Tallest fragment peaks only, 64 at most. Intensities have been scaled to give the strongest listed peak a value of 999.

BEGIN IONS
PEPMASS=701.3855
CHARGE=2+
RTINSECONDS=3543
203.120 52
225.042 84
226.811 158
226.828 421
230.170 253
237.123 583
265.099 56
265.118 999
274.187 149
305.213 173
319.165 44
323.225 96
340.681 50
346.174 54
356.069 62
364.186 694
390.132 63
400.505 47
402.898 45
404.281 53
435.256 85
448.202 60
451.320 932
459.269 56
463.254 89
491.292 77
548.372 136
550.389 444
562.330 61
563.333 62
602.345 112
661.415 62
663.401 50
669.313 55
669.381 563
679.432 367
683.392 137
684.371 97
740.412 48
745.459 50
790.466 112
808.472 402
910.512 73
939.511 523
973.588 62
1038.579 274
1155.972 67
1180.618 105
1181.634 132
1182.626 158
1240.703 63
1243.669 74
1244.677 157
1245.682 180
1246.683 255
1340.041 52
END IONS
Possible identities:
* TYVVMEEVK[TMTpro]	firm, 99%
Elemental formula: C57[13C]7H105N11[15N]2O19S
Calculated monoisotopic mass: 1400.7546 Da
Error: +1.3 ppm
Intensity explained: 56%
Cleavages seen: 7 of 8
Residues the ladder does not order: T1-Y2
Ions assigned: 237.123: a2, 265.118: b2, 305.213: tag ion, 346.174: b3-H2O, 364.186: b3, 390.132: internal MEE, 435.256: a4, 451.320: y1, 463.254: b4, 550.389: y2, 661.415: y3-H2O, 679.432: y3, 790.466: y4-H2O, 808.472: y4, 939.511: y5, 1038.579: y6

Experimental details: Proteins were subjected to digestion with trypsin. The peptides were measured on Orbitrap Fusion Lumos.